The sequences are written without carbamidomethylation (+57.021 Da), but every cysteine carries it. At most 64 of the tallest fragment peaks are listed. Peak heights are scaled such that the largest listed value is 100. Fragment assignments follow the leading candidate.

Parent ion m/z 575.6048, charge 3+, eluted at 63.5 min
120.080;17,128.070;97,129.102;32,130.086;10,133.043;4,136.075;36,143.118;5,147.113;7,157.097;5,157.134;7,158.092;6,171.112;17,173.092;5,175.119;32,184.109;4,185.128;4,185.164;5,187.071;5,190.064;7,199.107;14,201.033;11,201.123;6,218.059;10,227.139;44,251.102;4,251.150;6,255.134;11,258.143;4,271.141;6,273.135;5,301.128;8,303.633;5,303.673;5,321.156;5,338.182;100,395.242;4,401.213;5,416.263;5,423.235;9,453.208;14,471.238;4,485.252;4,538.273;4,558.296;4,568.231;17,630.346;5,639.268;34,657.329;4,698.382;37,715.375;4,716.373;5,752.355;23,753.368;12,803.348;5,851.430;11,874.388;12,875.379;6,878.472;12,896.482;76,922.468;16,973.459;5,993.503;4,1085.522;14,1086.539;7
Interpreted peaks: 175.119: y1; 338.182: y2; 453.208: y3; 568.231: y4; 639.268: y5; 752.355: y6; 851.430: y7; 922.468: y8; 1085.522: y9; 218.059: b2; 803.348: b7; 874.388: b8; 973.459: b9; 1086.539: b10; 158.092: y1-NH3; 321.156: y2-NH3; 190.064: a2; 423.235: internal TALH; 471.238: internal HYAV; 485.252: internal ALHY; 133.043: immonium C(cam); 136.075: immonium Y
Call: GCTALHYAVLADDYR (0.99)
Mods: only the fixed ones | Monoisotopic mass: 1723.7988 Da | Error: -3.6 ppm | Cleavages seen: 10 of 14 | Protein: Mitochondrial disaggregase (CLPB, Q9H078) | Residues: 266-280 | Species: Homo sapiens | Measured neutral mass: 1723.793 Da | Residues the ladder does not order: G1-C2, T3-H6

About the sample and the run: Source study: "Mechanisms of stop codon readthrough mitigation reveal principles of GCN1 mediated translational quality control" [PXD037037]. Organisms in this study: Caenorhabditis elegans and Homo sapiens. Protein cleavage by trypsin. How were the spectra acquired? On Q Exactive HF, using HCD.